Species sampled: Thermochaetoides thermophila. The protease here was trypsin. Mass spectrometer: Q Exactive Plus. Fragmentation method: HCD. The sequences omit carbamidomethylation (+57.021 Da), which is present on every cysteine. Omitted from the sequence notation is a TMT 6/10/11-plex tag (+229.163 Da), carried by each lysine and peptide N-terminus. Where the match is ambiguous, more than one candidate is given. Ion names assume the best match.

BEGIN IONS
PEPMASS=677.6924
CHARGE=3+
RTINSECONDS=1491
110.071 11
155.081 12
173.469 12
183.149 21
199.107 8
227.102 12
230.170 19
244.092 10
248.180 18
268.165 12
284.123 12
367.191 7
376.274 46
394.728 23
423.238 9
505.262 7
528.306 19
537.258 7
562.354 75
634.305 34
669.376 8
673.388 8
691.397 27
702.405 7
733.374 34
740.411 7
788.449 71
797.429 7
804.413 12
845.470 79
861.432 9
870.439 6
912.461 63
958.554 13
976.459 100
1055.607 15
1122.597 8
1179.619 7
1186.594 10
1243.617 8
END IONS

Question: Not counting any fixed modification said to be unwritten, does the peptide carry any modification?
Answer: Yes. Modification entry: oxidation on M1.

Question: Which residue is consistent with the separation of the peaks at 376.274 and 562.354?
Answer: They sit 186.080 apart, and that matches tryptophan (W) (residue mass 186.079).

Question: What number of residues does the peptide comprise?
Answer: The peptide is 15 residues long.

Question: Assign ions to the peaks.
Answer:
376.274 y1 +K
562.354 y2 +W
691.397 y3 +E
788.449 y4 +P
394.728 y4++
845.470 y5 +G
423.238 y5++
958.554 y6 +L
1055.607 y7 +P
528.306 y7++
505.262 b3 +M(ox)GA
634.305 b4 +E
733.374 b5 +V
804.413 b6 +A
861.432 b7 +G
976.459 b8 +D
1186.594 b10 +PL
1243.617 b11 +G
673.388 y3-H2O
669.376 b5-CH4SO
740.411 b6-CH4SO
797.429 b7-CH4SO
912.461 b8-CH4SO
1122.597 b10-CH4SO
1179.619 b11-CH4SO
155.081 int(GP)
199.107 int(PE-CO)
227.102 int(PE)
244.092 int(AGD)
268.165 int(PLG)
284.123 int(GPE)
230.170 intact tag

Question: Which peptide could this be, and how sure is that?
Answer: M(ox)GAEVAGDPLGPEWK
Estimated probability: 0.99

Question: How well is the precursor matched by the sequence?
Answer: Expected m/z 677.6922; deviation +0.3 ppm.

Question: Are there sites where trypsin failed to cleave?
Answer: There are none.